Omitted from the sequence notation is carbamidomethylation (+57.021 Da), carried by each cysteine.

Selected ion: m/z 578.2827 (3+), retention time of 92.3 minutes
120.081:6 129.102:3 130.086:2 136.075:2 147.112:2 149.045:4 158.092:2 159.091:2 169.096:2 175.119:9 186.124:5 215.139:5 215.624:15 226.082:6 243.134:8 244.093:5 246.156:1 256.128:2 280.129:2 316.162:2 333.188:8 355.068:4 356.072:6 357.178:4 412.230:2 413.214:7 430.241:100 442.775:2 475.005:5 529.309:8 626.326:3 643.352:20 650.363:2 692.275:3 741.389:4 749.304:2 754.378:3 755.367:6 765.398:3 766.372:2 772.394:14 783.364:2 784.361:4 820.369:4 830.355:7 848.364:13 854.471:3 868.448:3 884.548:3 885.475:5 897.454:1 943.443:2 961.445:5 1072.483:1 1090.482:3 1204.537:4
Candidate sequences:
1. AGLGMM(+15.99)DGVLENVPSAR	low
2. AGLGM(+15.99)MDGVLENVPSAR	low
Interpreted peaks under the best match: 158.092 y1-NH3, 175.119 y1, 215.139 LE-CO internal, 215.624 y4++, 226.082 EN-H2O internal, 243.134 LE internal, 244.093 EN internal, 246.156 y2, 256.128 PSA internal, 316.162 y3-NH3, 333.188 y3, 357.178 LEN internal, 412.230 y4-H2O, 413.214 y4-NH3, 430.241 y4, 529.309 y5, 626.326 y6-NH3, 643.352 y6, 692.275 b7, 754.378 y7-H2O, 755.367 y7-NH3, 772.394 y7, 784.361 b9-CH4SO, 820.369 a9, 830.355 b9-H2O, 848.364 b9, 868.448 y8-NH3, 885.475 y8, 897.454 b10-CH4SO, 943.443 b10-H2O, 961.445 b10, 1072.483 b11-H2O, 1090.482 b11, 1204.537 b12

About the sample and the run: Organism(s): Escherichia coli. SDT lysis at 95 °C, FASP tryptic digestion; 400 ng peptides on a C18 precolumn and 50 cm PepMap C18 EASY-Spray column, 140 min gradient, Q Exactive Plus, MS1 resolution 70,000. Experimental condition: strain: K-12; material: cell pellet; medium: M9 minimal medium with glucose. The protease used was trypsin. Acquired on Q Exactive Plus with HCD.